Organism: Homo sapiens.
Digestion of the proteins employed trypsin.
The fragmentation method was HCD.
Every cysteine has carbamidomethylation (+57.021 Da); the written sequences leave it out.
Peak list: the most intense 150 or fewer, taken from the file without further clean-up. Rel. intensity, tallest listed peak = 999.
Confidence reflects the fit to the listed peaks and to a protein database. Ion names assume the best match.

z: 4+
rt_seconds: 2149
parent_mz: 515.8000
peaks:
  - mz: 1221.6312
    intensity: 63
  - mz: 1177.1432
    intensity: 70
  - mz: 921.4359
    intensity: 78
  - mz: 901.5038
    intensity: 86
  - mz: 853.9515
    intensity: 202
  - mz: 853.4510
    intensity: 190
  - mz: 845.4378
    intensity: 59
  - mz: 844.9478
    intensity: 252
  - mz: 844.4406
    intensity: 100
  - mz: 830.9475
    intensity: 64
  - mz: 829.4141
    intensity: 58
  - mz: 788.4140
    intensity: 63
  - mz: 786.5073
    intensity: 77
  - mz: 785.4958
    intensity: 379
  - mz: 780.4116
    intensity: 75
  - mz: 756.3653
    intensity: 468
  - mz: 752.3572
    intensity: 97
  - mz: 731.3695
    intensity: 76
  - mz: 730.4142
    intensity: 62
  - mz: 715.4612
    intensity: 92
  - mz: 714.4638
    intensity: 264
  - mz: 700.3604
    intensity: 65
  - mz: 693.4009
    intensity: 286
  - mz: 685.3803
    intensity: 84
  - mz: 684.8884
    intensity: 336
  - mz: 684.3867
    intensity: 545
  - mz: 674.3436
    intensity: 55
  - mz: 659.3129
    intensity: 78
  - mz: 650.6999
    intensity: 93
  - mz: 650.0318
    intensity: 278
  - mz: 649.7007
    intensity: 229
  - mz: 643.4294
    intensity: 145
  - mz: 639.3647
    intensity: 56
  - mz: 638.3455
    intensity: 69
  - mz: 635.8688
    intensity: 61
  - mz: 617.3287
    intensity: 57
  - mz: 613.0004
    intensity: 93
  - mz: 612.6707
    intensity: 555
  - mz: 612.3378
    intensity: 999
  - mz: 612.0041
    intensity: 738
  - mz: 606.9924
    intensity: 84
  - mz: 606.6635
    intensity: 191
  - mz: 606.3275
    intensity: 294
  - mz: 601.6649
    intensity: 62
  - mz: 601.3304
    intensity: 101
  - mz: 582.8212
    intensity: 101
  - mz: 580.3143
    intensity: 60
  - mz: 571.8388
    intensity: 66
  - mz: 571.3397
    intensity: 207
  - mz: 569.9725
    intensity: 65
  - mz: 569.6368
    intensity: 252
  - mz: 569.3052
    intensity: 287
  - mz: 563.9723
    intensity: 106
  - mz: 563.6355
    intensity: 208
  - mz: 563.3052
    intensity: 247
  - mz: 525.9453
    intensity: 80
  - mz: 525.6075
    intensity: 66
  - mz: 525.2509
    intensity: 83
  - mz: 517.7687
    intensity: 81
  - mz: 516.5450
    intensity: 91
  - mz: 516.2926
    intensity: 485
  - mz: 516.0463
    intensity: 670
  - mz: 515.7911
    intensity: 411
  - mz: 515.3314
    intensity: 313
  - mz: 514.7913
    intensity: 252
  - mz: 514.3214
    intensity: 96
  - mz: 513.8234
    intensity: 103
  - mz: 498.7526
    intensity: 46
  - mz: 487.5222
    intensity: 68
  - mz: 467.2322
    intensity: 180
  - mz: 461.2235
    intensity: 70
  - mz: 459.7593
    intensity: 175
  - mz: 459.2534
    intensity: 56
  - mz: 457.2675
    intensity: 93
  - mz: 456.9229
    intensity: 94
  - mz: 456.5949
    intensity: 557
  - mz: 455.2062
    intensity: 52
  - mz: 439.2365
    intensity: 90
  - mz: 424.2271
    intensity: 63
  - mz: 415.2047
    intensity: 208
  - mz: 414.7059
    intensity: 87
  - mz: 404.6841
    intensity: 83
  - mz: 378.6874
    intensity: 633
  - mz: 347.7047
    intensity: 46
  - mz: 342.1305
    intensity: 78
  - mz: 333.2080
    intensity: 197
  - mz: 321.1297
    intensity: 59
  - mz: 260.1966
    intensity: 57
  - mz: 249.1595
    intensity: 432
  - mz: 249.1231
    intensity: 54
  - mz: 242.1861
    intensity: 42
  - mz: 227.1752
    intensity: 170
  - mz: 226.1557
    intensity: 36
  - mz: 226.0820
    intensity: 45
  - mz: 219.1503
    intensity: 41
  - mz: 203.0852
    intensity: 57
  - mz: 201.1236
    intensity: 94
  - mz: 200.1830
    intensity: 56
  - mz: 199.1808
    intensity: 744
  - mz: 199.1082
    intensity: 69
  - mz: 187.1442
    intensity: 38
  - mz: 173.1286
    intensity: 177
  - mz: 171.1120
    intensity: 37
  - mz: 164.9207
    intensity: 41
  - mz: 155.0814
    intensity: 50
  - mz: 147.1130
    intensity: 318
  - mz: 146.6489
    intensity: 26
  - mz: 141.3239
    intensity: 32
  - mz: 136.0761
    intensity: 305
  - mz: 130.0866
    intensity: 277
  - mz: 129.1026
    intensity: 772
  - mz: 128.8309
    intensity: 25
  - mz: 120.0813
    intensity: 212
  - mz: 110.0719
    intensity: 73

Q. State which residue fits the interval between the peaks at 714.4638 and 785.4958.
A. The match is alanine (A): gap 71.0320, residue mass 71.0371.

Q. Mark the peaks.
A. 147.1130 y1 +K | 260.1966 y2 +I | 187.1442 y3++ +L | 643.4294 y5 +NR | 714.4638 y6 +A | 785.4958 y7 +A | 513.8234 y9++ +LQ | 571.3397 y10++ +D | 635.8688 y11++ +E | 684.3867 y12++ +P | 456.5949 y12+++ | 853.4510 y15++ +SNH | 569.3052 y15+++ | 612.0041 y16+++ +K | 459.2534 y16++++ | 649.7007 y17+++ +L | 487.5222 y17++++ | 227.1752 b2 +LL | 693.4009 b6 | 517.7687 b9++ +PED | 638.3455 b11++ +LQ | 844.4406 b15++ | 563.3052 b15+++ | 129.1026 y1-H2O | 130.0866 y1-NH3 | 242.1861 y2-H2O | 844.9478 y15-NH3++ | 901.5038 b8-H2O | 700.3604 b13-H2O++ | 199.1808 a2 | 342.1305 PED internal | 110.0719 imm(H) | 200.1830 a2 isotope | 514.3214 y9++ isotope | 563.6355 b15+++ isotope | 563.9723 b15+++ 2nd isotope | 569.6368 y15+++ isotope | 569.9725 y15+++ 2nd isotope | 571.8388 y10++ isotope | 612.3378 y16+++ isotope | 612.6707 y16+++ 2nd isotope | 613.0004 y16+++ 3rd isotope | 650.0318 y17+++ isotope | 684.8884 y12++ isotope | 715.4612 y6 isotope | 853.9515 y15++ isotope

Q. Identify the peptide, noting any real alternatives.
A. LLKSNHPEDLQAANRLIK
Estimated probability: 90%